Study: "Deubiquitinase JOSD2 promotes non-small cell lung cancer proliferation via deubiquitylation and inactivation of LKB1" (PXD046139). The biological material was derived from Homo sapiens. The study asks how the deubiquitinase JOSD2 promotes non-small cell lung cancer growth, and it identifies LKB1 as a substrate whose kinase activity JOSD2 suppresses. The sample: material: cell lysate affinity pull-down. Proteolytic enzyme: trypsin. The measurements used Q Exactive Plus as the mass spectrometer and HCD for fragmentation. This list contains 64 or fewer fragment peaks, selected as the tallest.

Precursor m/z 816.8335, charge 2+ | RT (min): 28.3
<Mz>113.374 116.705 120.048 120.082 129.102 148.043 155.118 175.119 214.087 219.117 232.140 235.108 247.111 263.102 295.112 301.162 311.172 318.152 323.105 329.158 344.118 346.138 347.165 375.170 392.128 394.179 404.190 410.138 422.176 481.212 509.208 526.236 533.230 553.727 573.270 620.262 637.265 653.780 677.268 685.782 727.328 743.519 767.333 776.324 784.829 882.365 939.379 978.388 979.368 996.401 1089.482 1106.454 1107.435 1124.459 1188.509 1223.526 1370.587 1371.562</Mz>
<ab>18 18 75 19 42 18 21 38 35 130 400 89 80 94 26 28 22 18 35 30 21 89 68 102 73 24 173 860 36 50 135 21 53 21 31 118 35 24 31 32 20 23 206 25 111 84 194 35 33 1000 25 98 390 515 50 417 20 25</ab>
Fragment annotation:
ion	m/z
y1 +R	175.12
y2 +G	232.14
y3 +N(deam)	347.17
y4 +G	404.19
y5 +E	533.23
y6 +S	620.26
y7 +F	767.33
y8 +D	882.37
y9 +G	939.38
y10 +G	996.40
y11 +Q	1124.46
y12 +V	1223.53
y13²⁺ +M(ox)	685.78
b2 +DF	263.10
b3 +M(ox)	410.14
b4 +V	509.21
b5 +Q	637.27
y3-H2O	329.16
y10-H2O	978.39
y10-NH3	979.37
y11-H2O	1106.45
y11-NH3	1107.44
y11-H2O²⁺	553.73
b3-CH4SO	346.14
b3-H2O	392.13
b5-CH4SO	573.27
a2	235.11
a4	481.21
precursor-CH4SO²⁺	784.83
int M(ox)V-CO	219.12
int M(ox)V	247.11
int FM(ox)	295.11
int M(ox)VQ	375.17
int FM(ox)V	394.18
immonium F	120.08
ID: DFM(ox)VQGGDFSEGN(deam)GR, 99%
Modified residues: oxidation on M3 and deamidation on N13
Monoisotopic mass: 1631.6522 Da
Precursor error: +0.2 ppm
From protein: Peptidyl-prolyl cis-trans isomerase G (PPIG, Q13427)
Species: Homo sapiens
Neutral mass: 1631.652 Da